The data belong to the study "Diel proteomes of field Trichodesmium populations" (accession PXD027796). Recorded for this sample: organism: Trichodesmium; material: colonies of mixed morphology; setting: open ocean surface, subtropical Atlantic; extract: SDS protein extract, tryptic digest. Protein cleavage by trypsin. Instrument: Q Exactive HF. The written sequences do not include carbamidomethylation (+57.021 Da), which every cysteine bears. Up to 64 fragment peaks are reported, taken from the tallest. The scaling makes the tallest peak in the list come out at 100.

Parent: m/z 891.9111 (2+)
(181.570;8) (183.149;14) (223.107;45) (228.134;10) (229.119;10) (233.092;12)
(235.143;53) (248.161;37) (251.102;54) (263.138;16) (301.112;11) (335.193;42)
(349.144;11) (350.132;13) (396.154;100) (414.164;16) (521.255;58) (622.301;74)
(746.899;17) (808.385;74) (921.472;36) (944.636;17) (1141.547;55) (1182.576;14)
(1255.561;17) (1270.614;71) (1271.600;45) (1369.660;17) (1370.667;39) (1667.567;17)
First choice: unassigned
Neutral mass: 1781.808 Da